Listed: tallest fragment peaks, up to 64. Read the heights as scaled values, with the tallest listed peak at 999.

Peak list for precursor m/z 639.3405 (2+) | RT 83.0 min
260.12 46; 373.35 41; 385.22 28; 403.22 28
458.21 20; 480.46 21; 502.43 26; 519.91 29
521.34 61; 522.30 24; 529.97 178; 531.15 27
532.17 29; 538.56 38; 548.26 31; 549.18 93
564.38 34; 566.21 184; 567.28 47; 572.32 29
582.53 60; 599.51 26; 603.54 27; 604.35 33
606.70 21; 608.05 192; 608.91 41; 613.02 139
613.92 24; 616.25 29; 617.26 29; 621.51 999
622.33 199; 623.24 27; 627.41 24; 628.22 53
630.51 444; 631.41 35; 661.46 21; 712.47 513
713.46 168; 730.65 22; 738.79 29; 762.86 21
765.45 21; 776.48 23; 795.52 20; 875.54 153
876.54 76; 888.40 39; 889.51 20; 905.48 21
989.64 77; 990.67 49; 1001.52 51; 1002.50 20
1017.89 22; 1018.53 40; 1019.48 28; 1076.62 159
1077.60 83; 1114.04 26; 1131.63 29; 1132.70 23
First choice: (cam)-GSSNYPIEILK
Chance of being right: 65%
Interpreted peaks: 260.12 (y(2)) | 373.35 (y(3)) | 385.22 (b(4)-H2O) | 403.22 (b(4)) | 502.43 (y(4)) | 529.97 (y(9)-H2O^2) | 548.26 (b(5)-H2O) | 549.18 (b(5)-NH3) | 566.21 (b(5)) | 567.28 (b(5) 13C) | 630.51 (precursor-H2O^2) | 712.47 (y(6)) | 713.46 (y(6) 13C) | 776.48 (b(7)) | 875.54 (y(7)) | 876.54 (y(7) 13C) | 888.40 (b(8)-NH3) | 889.51 (b(8)-NH3 13C) | 905.48 (b(8)) | 989.64 (y(8)) | 990.67 (y(8) 13C) | 1001.52 (b(9)-NH3) | 1002.50 (b(9)-NH3 13C) | 1018.53 (b(9)) | 1019.48 (b(9) 13C) | 1076.62 (y(9)) | 1077.60 (y(9) 13C) | 1131.63 (b(10)) | 1132.70 (b(10) 13C)

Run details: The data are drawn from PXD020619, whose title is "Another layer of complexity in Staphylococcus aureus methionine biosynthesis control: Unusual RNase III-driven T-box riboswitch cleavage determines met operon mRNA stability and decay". Material from Staphylococcus aureus subsp. aureus str. Newman was analysed. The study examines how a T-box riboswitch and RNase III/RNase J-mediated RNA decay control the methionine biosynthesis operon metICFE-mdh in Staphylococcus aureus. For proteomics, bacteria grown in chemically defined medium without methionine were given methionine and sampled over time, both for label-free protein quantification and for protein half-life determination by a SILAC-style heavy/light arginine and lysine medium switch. The proteins were cleaved with trypsin. Note that fragmentation was by CID. Expect fragment mass errors of up to 0.5 m/z.